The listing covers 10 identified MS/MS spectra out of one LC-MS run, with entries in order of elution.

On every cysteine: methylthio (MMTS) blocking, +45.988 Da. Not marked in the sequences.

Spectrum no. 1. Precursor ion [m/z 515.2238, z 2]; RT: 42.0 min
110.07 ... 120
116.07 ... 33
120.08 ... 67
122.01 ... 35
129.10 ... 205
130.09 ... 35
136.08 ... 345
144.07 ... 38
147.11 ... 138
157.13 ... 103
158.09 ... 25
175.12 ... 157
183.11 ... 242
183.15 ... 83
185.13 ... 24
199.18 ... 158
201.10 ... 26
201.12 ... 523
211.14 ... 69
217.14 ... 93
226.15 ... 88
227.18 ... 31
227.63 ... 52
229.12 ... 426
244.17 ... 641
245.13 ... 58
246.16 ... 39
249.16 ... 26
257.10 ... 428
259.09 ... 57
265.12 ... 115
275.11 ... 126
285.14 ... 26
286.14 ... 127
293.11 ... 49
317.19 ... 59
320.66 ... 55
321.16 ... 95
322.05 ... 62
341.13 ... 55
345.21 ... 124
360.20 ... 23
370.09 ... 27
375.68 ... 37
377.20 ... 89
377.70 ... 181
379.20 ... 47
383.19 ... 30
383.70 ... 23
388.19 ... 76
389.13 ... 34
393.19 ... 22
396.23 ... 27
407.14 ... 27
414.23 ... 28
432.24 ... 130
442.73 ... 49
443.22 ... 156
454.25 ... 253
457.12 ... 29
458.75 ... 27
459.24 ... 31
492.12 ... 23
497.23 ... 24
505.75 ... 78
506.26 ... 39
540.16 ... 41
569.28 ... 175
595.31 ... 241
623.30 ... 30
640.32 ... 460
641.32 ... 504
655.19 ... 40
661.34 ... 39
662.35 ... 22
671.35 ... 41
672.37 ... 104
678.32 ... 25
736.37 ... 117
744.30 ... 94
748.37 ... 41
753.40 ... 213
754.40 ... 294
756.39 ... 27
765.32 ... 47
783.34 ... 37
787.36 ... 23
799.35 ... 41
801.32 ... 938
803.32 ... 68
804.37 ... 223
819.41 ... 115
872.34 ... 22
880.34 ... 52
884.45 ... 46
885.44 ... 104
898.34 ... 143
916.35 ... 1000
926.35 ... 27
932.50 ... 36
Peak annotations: 147.11 = y1; 244.17 = y2; 345.21 = y3; 432.24 = y4; 595.31 = y5; 744.30 = y6; 801.32 = y7; 916.35 = y8; 229.12 = b2; 286.14 = b3; 129.10 = y1-H2O; 130.09 = y1-NH3; 226.15 = y2-H2O; 414.23 = y4-H2O; 898.34 = y8-H2O; 201.12 = a2; 322.05 = int DGC; 370.09 = int GCY; 457.12 = int GCYS; 136.08 = imm Y
What it could be:
1) LDGCYSTPK, probability 0.99
Error: +2.3 ppm | Neutral mass: 1028.433 Da

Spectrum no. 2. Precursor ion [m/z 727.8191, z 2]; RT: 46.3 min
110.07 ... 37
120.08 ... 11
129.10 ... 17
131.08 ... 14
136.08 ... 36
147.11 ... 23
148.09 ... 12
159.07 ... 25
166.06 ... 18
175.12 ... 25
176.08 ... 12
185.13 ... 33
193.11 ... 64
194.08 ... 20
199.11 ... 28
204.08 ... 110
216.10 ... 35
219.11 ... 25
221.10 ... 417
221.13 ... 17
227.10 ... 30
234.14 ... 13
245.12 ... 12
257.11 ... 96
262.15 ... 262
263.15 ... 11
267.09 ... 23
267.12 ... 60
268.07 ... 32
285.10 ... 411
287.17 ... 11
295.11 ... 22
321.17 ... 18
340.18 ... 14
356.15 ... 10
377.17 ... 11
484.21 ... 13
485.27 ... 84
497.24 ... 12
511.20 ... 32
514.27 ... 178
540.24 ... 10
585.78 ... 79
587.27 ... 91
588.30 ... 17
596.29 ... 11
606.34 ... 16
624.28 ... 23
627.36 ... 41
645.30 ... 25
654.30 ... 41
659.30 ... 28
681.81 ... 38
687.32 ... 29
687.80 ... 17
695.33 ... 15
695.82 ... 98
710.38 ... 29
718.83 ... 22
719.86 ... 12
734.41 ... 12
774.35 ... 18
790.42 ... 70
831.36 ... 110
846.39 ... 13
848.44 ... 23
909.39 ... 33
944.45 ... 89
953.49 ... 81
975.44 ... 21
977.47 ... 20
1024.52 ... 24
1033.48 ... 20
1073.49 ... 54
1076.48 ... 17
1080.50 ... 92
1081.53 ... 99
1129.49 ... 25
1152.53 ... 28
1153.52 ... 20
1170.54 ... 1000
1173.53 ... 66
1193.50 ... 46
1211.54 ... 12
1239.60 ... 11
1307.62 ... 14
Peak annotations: 175.12 = y1; 262.15 = y2; 540.24 = y4; 774.35 = y6; 831.36 = y7; 944.45 = y8; 1073.49 = y9; 1170.54 = y10; 585.78 = y10(2+); 654.30 = y11(2+); 285.10 = b2; 511.20 = b4; 624.28 = b5; 1193.50 = b10; 245.12 = y2-NH3; 1152.53 = y10-H2O; 1153.52 = y10-NH3; 645.30 = y11-H2O(2+); 221.10 = b2-CH4SO; 1129.49 = b10-CH4SO; 257.11 = a2; 596.29 = a5; 695.82 = precursor-CH4SO(2+); 199.11 = int PE-CO; 227.10 = int PE; 110.07 = imm H; 120.08 = imm F; 136.08 = imm Y
What it could be:
1) M(+15.99)HPELGSFYDSR, probability 0.90
Error: -4.1 ppm | Neutral mass: 1453.624 Da

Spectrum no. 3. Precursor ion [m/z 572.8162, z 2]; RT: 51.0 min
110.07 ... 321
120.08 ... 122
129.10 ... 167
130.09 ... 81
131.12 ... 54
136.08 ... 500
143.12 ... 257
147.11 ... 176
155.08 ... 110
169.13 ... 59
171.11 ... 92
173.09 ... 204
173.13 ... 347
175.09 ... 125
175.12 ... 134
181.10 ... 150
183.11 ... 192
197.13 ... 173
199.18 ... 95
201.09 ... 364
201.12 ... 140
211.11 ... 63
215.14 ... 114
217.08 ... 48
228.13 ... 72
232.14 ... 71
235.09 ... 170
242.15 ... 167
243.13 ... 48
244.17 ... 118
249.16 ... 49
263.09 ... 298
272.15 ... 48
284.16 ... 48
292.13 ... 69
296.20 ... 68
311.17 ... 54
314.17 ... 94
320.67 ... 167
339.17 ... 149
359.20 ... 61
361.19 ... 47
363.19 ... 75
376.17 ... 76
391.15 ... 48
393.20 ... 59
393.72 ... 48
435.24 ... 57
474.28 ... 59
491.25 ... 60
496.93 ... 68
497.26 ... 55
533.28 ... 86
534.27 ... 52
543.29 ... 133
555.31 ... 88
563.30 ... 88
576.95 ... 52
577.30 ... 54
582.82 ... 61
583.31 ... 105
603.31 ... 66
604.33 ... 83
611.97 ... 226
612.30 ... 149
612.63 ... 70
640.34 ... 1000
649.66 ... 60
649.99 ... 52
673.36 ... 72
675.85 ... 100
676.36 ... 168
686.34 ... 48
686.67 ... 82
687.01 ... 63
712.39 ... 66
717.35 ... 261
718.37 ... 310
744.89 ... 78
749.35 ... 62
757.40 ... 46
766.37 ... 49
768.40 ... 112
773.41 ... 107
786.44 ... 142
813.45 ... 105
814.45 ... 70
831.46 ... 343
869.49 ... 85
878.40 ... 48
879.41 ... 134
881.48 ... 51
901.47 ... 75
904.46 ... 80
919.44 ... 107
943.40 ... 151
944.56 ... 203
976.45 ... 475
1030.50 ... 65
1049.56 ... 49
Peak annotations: 147.11 = y1; 363.19 = y3; 491.25 = y4; 604.33 = y5; 718.37 = y6; 831.46 = y7; 201.09 = b2; 314.17 = b3; 129.10 = y1-H2O; 130.09 = y1-NH3; 813.45 = y7-H2O; 173.09 = a2
What it could be:
1) AEILNLQSEK, probability 0.99
Error: +3.7 ppm | From protein: DNA repair protein RAD50 (Rad50, Q9JIL8) | Neutral mass: 1143.618 Da
Likely co-fragmented peptide: ICLQPPPSSR/2 at m/z 572.29, with 175.12 = y1; 263.09 = b2; 543.29 = y5; 640.34 = y6; 768.40 = y7; 881.48 = y8

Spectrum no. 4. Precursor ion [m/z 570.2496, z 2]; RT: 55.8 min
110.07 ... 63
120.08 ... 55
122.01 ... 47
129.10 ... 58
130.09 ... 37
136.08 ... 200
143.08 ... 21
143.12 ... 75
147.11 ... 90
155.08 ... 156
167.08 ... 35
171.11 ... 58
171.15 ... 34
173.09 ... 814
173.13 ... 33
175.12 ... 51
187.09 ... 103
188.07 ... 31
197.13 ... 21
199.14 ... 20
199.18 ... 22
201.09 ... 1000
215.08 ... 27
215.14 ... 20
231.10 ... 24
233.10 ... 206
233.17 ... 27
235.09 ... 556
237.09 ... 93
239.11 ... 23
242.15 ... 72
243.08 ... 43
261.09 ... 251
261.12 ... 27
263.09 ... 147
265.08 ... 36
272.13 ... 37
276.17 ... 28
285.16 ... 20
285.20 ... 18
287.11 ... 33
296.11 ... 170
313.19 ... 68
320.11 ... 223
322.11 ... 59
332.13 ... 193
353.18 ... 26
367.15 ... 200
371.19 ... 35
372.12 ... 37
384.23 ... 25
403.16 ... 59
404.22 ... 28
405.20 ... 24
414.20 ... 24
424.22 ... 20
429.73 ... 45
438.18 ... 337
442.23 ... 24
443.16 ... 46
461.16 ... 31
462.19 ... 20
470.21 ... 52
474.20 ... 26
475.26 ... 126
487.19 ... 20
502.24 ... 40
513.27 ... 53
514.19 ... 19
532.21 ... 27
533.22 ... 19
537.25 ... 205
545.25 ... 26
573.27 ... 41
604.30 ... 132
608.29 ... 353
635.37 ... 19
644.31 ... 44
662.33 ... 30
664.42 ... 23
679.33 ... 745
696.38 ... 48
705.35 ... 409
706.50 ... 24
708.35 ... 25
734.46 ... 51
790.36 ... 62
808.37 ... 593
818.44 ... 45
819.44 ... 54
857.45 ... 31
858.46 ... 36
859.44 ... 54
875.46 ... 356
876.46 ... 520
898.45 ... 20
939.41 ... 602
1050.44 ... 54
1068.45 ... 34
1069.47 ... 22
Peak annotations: 147.11 = y1; 296.11 = y2; 367.15 = y3; 438.18 = y4; 537.25 = y5; 608.29 = y6; 679.33 = y7; 808.37 = y8; 939.41 = y9; 470.21 = y9(2+); 1068.45 = y10; 201.09 = b2; 332.13 = b3; 461.16 = b4; 532.21 = b5; 129.10 = y1-H2O; 130.09 = y1-NH3; 790.36 = y8-H2O; 1050.44 = y10-H2O; 443.16 = b4-H2O; 514.19 = b5-H2O; 173.09 = a2; 143.08 = int AA; 143.12 = int AV-CO; 171.11 = int AV; 233.10 = int EM-CO; 242.15 = int AAV; 243.08 = int EM-H2O; 261.09 = int EM; 272.13 = int EAA; 313.19 = int AAVA; 371.19 = int EAAV; 403.16 = int MEAA
What it could be:
1) AEMEAAVAACK, probability 0.99
Error: +2.2 ppm | From protein: Methylmalonate-semialdehyde/malonate-semialdehyde dehydrogenase [acylating], mitochondrial (Aldh6a1, Q02253) | Neutral mass: 1138.485 Da
Likely co-fragmented peptide: CLGLTEAQTR/2 at m/z 569.28, with 175.12 = y1; 263.09 = b2; 276.17 = y2; 320.11 = b3; 404.22 = y3; 475.26 = y4; 604.30 = y5; 705.35 = y6; 818.44 = y7; 875.46 = y8

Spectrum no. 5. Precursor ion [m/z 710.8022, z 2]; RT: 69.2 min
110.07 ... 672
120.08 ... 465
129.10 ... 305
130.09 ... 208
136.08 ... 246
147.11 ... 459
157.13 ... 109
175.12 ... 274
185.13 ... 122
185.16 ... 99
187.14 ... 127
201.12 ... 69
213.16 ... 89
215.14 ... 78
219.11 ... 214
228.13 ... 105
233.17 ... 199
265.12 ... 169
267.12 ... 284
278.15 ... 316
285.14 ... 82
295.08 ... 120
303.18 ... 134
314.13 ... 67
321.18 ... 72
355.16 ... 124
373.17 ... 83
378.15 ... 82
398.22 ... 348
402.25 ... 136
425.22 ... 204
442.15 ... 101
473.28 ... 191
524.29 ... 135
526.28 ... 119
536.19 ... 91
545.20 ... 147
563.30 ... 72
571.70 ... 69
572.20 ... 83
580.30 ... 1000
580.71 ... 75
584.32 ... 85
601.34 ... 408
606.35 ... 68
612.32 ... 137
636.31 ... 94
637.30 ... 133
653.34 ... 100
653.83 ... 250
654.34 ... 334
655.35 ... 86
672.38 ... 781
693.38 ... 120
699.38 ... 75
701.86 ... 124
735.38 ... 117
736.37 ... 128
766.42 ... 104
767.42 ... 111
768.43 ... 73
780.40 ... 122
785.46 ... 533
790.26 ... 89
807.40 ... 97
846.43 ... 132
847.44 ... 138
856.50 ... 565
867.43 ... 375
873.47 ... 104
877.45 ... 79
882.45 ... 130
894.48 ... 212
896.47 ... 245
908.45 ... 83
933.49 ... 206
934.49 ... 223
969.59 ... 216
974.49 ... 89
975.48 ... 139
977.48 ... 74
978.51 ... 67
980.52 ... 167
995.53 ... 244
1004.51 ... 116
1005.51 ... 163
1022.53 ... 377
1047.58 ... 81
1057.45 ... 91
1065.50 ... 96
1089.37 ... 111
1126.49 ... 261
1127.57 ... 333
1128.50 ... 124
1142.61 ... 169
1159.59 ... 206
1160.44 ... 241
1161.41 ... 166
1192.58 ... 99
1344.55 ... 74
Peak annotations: 175.12 = y1; 637.30 = y5; 736.37 = y6; 807.40 = y7; 908.45 = y8; 1057.45 = y9; 265.12 = a2; 136.08 = imm Y
What it could be:
1) EYACTAVDM(+15.99)ISR, probability 0.90
Error: +4.6 ppm | From protein: Glycerol-3-phosphate dehydrogenase, mitochondrial (Gpd2, P35571) | Neutral mass: 1419.590 Da
Likely co-fragmented peptide: IFHQQLEVFMK/2 at m/z 710.38, with 147.11 = y1; 278.15 = y2; 398.22 = b3; 425.22 = y3; 524.29 = y4; 526.28 = b4; 653.34 = y5; 654.34 = b5; 766.42 = y6; 767.42 = b6; 894.48 = y7; 896.47 = b7; 995.53 = b8; 1022.53 = y8; 1159.59 = y9

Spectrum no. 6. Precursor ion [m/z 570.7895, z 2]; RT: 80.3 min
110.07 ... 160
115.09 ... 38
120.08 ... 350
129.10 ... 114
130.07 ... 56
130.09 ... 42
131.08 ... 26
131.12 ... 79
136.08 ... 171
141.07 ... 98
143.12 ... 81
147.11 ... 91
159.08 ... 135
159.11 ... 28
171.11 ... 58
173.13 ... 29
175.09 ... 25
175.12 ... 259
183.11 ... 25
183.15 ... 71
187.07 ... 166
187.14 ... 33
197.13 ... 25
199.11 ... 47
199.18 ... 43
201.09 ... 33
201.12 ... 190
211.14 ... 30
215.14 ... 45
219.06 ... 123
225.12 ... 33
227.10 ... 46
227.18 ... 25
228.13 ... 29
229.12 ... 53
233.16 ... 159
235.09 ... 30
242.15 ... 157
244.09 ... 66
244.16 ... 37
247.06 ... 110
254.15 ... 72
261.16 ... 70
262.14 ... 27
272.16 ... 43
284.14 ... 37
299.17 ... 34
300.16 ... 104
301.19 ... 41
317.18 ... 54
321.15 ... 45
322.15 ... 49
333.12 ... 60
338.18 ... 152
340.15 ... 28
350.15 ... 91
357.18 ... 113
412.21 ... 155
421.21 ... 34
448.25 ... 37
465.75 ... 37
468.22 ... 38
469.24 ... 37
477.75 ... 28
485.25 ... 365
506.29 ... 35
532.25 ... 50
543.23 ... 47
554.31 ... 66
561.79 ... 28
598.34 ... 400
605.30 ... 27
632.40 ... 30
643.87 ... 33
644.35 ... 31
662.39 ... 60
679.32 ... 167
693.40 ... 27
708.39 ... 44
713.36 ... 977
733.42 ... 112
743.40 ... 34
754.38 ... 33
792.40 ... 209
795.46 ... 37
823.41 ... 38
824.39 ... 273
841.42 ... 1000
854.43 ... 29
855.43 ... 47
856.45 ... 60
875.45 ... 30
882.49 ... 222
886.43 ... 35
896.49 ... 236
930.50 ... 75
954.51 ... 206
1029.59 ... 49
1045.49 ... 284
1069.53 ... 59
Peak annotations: 175.12 = y1; 338.18 = y2; 485.25 = y3; 598.34 = y4; 713.36 = y5; 841.42 = y6; 421.21 = y6(2+); 954.51 = y7; 477.75 = y7(2+); 1069.53 = y8; 187.07 = b2; 300.16 = b3; 543.23 = b5; 321.15 = y2-NH3; 468.22 = y3-NH3; 823.41 = y6-H2O; 824.39 = y6-NH3; 412.21 = y6-H2O(2+); 469.24 = y7-NH3(2+); 159.08 = a2; 272.16 = a3; 201.12 = int DI-CO; 229.12 = int DI; 233.16 = int IF-CO; 242.15 = int IQ; 244.09 = int QD; 261.16 = int IF; 357.18 = int DIQ; 120.08 = imm F; 136.08 = imm Y
What it could be:
1) ADIQDIFYR, probability 0.99
Error: +2.9 ppm | From protein: Small ribosomal subunit protein mS23 (Mrps23, D3ZIN7) | Neutral mass: 1139.564 Da

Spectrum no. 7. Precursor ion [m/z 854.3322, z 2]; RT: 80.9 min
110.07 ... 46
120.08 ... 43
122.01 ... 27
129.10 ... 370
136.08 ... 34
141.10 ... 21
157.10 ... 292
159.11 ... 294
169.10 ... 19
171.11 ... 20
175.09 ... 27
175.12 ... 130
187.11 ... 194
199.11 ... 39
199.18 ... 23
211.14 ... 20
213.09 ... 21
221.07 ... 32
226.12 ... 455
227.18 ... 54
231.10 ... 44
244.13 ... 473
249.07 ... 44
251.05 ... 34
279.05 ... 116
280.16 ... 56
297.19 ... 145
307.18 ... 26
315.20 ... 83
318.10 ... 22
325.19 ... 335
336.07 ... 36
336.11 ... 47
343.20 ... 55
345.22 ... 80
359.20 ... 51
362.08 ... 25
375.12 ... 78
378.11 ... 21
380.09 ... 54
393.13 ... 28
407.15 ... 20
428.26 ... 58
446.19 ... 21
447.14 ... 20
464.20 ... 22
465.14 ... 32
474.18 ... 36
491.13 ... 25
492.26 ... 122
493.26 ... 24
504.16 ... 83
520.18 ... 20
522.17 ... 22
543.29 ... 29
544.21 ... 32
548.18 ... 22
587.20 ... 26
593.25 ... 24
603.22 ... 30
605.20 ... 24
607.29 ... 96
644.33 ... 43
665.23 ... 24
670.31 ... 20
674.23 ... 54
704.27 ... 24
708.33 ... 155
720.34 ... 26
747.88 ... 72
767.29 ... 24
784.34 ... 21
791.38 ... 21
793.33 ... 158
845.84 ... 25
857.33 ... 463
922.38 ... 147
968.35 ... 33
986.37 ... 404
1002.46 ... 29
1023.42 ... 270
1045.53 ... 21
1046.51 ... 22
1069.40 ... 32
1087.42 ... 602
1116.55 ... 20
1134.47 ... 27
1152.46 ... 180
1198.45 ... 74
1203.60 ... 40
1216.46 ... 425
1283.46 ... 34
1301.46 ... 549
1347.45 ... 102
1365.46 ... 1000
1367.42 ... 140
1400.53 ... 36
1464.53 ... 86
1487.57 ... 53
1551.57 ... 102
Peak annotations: 175.12 = y1; 345.22 = y3; 492.26 = y4; 607.29 = y5; 708.33 = y6; 857.33 = y7; 986.37 = y8; 1087.42 = y9; 544.21 = y9(2+); 1216.46 = y10; 1365.46 = y11; 1464.53 = y12; 1551.57 = y13; 157.10 = b2; 244.13 = b3; 343.20 = b4; 428.26 = y4-CH4SO; 644.33 = y6-CH4SO; 793.33 = y7-CH4SO; 922.38 = y8-CH4SO; 1023.42 = y9-CH4SO; 1152.46 = y10-CH4SO; 1198.45 = y10-H2O; 1301.46 = y11-CH4SO; 1347.45 = y11-H2O; 674.23 = y11-H2O(2+); 1400.53 = y12-CH4SO; 1487.57 = y13-CH4SO; 226.12 = b3-H2O; 325.19 = b4-H2O; 474.18 = b5-H2O; 704.27 = b7-H2O; 129.10 = a2; 315.20 = a4; 159.11 = int VS-CO; 169.10 = int VS-H2O; 171.11 = int GL; 187.11 = int VS; 213.09 = int ET-H2O; 231.10 = int ET; 249.07 = int VC; 251.05 = int CT; 279.05 = int CE; 362.08 = int CET-H2O; 378.11 = int VCE; 380.09 = int CET; 465.14 = int SVCE
What it could be:
1) GVSVCETECTDM(+15.99)GLR, probability 0.99
Error: +3.3 ppm | From protein: Mitochondrial amidoxime reducing component 2 (Mtarc2, O88994) | Neutral mass: 1706.650 Da

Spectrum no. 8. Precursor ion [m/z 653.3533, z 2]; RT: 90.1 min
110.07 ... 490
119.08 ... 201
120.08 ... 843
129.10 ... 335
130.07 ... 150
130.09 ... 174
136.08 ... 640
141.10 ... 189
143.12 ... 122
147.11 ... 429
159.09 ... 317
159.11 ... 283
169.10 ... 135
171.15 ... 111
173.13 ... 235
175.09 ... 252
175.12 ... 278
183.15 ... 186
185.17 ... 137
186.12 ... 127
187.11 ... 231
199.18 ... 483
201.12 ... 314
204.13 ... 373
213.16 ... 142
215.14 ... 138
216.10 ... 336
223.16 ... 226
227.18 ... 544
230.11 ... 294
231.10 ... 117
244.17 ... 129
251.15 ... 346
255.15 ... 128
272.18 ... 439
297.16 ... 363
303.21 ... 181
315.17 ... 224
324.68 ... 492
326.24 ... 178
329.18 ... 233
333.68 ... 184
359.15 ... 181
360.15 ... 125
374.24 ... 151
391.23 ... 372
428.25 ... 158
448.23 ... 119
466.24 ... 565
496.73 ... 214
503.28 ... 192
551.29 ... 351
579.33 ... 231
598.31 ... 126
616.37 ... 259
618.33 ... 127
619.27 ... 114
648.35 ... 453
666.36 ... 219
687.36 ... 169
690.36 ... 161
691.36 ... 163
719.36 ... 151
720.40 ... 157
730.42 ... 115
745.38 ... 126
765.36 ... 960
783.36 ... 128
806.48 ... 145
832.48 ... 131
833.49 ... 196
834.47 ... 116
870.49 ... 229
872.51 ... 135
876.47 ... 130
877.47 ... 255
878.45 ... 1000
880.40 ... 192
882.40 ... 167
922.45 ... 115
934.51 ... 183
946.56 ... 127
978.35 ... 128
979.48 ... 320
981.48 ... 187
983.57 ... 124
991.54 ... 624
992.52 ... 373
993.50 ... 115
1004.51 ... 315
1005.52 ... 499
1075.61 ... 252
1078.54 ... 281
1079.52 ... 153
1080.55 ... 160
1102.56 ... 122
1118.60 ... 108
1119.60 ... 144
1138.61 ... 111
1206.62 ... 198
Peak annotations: 147.11 = y1; 374.24 = y3; 503.28 = y4; 616.37 = y5; 765.36 = y6; 878.45 = y7; 991.54 = y8; 1119.60 = y9; 1206.62 = y10; 187.11 = b2; 315.17 = b3; 428.25 = b4; 129.10 = y1-H2O; 130.09 = y1-NH3; 1102.56 = y9-NH3; 551.29 = y9-H2O(2+); 169.10 = b2-H2O; 297.16 = b3-H2O; 159.11 = a2; 329.18 = int SQL
What it could be:
1) VSQLLCLENIK, probability 0.99
Error: +6.7 ppm | From protein: ADP-ribosylation factor-like protein 6 (Arl6, A0ABK0LT77) | Neutral mass: 1304.692 Da

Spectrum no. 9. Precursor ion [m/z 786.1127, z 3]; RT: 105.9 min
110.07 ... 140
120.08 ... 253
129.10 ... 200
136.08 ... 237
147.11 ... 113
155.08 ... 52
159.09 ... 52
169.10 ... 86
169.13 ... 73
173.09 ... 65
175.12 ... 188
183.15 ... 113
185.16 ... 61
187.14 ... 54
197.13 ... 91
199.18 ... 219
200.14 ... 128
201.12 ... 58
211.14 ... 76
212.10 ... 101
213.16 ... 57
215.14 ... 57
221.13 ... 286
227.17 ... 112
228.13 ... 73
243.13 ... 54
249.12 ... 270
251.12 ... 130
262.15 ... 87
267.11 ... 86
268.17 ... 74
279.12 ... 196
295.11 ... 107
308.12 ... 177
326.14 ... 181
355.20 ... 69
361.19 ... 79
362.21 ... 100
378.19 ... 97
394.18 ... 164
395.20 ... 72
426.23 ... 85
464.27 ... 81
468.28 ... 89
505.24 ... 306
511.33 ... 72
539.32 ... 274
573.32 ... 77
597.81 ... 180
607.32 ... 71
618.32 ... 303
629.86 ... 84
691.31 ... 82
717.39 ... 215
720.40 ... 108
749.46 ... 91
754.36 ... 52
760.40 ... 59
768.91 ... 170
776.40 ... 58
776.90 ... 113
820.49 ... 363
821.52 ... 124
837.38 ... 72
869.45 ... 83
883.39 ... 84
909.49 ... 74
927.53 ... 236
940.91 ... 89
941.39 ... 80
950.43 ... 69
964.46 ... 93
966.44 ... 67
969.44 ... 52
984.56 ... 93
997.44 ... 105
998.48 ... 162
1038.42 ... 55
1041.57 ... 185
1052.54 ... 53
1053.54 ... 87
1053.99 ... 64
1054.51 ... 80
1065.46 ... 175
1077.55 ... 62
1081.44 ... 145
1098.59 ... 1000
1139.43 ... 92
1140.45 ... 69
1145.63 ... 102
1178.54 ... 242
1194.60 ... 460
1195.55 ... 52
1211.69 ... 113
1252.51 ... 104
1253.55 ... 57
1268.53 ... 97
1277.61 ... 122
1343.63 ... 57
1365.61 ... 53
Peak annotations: 175.12 = y1; 262.15 = y2; 505.24 = y5; 618.32 = y6; 717.39 = y7; 927.53 = y9; 464.27 = y9(2+); 984.56 = y10; 1041.57 = y11; 1098.59 = y12; 768.91 = y16(2+); 909.49 = y19(2+); 169.10 = b2; 268.17 = b3; 355.20 = b4; 426.23 = b5; 539.32 = b6; 749.46 = b8; 820.49 = b9; 1145.63 = b12; 760.40 = y16-NH3(2+); 511.33 = a6; 212.10 = int GGP; 228.13 = int LGG; 468.28 = int PVSAL; 607.32 = int PLAPNN
What it could be:
1) APVSALPLAPNNLGGGPIVLGGESR, probability 0.90
Error: +10.7 ppm | From protein: Syntaxin-5 (Stx5, Q08851) | Neutral mass: 2355.316 Da

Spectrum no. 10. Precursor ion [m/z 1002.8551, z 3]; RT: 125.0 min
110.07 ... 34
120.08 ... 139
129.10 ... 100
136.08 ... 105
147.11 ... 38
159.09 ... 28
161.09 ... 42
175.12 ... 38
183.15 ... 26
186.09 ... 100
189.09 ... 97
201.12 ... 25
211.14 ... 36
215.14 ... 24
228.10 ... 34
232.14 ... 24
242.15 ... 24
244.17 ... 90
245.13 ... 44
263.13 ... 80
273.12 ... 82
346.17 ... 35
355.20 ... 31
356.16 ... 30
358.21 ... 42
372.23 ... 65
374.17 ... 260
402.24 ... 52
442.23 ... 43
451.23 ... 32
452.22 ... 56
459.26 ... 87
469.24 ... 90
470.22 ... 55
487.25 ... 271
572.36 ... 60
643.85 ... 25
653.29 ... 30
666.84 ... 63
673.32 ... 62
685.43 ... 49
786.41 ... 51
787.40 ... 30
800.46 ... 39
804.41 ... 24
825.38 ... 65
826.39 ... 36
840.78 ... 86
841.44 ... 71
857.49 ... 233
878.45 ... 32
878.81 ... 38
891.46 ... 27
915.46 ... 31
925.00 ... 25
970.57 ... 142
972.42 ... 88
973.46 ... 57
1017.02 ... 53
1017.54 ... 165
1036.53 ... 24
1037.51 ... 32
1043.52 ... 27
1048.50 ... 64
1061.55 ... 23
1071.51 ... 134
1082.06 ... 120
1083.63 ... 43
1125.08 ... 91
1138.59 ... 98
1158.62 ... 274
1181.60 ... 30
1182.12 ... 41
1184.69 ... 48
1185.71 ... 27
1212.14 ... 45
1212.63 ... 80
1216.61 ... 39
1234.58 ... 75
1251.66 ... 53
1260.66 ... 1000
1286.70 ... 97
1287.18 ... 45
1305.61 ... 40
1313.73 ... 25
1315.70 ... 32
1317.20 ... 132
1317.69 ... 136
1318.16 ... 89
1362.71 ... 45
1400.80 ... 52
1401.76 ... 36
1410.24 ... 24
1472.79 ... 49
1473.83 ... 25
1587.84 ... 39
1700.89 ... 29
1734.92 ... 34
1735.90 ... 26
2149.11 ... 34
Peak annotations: 147.11 = y1; 244.17 = y2; 372.23 = y3; 804.41 = y7; 891.46 = y8; 1061.55 = y10; 1158.62 = y11; 1286.70 = y12; 643.85 = y12(2+); 1472.79 = y14; 1587.84 = y15; 1734.92 = y16; 1017.54 = y19(2+); 1082.06 = y20(2+); 1138.59 = y21(2+); 1212.14 = y22(2+); 1317.20 = y24(2+); 189.09 = b2; 374.17 = b4; 487.25 = b5; 1260.66 = b24(2+); 1318.16 = b25(2+); 129.10 = y1-H2O; 355.20 = y3-NH3; 786.41 = y7-H2O; 787.40 = y7-NH3; 228.10 = b3-H2O; 356.16 = b4-H2O; 469.24 = b5-H2O; 470.22 = b5-NH3; 1251.66 = b24-H2O(2+); 161.09 = a2; 346.17 = a4; 459.26 = a5; 183.15 = int LP-CO; 186.09 = int GQ; 201.12 = int LS; 211.14 = int LP; 242.15 = int QL; 245.13 = int PF; 273.12 = int SGQ; 358.21 = int LPF; 673.32 = int PFLEGE; 120.08 = imm F; 1212.63 = y22(2+)+i
What it could be:
1) TSGQLPFLEGEIFDSVKPGLSAFVDQPK, probability 0.99
Error: +1.6 ppm | From protein: Ectonucleoside triphosphate diphosphohydrolase 5 (Entpd5, Q6P6S9) | Neutral mass: 3005.543 Da

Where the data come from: Species sampled: Rattus norvegicus. The study asks how a spontaneous nonsense mutation in the Tuft1 gene, found in the BXH6 recombinant inbred rat strain, affects glucose and lipid metabolism. Liver proteomes of four wild-type and four Tuft1 mutant BXH6 rats were compared by label-free DDA proteomics. Conditions of this sample: strain: BXH6 recombinant inbred; material: liver; genotype: Tuft1 nonsense mutant. Proteins were subjected to digestion with trypsin. Mass spectrometer Orbitrap Exploris 480, fragmentation HCD.